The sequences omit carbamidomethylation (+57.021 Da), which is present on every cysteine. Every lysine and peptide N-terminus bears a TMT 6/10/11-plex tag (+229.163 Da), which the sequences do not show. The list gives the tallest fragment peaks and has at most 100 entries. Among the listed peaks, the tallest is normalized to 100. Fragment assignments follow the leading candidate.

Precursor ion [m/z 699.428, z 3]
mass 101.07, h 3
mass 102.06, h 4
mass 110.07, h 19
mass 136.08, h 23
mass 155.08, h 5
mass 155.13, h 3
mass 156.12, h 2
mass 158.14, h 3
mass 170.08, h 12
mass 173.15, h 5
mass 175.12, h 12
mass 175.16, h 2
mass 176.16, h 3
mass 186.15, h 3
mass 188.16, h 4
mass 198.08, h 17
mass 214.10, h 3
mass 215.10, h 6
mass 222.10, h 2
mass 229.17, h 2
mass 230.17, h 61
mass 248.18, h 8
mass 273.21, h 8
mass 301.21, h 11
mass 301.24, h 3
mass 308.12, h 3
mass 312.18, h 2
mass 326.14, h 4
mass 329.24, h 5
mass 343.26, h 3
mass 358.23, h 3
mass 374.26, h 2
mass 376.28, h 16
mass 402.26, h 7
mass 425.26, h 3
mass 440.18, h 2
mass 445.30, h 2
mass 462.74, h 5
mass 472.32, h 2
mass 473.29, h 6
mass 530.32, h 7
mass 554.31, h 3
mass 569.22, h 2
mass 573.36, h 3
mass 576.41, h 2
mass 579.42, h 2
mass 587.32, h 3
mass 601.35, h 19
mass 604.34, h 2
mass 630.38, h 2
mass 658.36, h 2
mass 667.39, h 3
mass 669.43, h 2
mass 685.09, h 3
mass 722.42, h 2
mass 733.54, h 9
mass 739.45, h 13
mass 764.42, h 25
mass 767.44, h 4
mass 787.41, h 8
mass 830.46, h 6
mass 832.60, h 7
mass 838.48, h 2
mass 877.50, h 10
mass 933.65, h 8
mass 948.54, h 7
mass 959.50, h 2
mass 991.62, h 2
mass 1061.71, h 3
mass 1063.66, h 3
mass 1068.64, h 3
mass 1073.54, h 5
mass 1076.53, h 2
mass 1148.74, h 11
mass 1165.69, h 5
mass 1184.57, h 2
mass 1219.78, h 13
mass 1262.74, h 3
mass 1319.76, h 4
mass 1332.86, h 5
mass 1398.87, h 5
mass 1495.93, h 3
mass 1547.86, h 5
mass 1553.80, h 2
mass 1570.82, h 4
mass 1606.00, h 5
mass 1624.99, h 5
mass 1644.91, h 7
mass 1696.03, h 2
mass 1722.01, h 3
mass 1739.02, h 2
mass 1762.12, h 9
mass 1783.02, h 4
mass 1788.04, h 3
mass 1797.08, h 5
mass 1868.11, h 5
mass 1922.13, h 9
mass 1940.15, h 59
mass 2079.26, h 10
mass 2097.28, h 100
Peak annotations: 376.28: y1+; 733.54: y2+; 832.60: y3+; 933.65: y4+; 1061.71: y5+; 1148.74: y6+; 1219.78: y7+; 1332.86: y8+; 1495.93: y9+; 301.21: b1+; 402.26: b2+; 473.29: b3+; 530.32: b4+; 601.35: b5+; 764.42: b6+; 877.50: b7+; 948.54: b8+; 273.21: a1+; 374.26: a2+; 445.30: a3+; 573.36: a5+; 101.07: Imm-Q; 136.08: Imm-Y; 230.17: cleaved tag
Match: ATAGAYIASQTVKK, probability 0.99
Calculated monoisotopic mass: 2095.2610 Da; Matched intensity: 36%; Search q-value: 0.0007; From protein: Proteasome subunit beta type-5 (PSMB5, P28074); Species: Homo sapiens

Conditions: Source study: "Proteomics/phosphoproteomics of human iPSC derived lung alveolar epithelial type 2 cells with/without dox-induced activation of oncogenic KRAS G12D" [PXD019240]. Sample source (organism): Homo sapiens. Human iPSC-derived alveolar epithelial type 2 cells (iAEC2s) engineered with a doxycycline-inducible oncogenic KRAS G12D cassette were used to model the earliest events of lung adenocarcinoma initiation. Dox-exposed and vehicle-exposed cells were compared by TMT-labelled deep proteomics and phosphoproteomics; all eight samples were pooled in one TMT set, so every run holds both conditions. The proteins underwent trypsin digestion. The mass spectrometer used for acquisition was Q Exactive HF-X. The peak lists were processed by MaxQuant, which moves fragments of known charge to their 1+ m/z.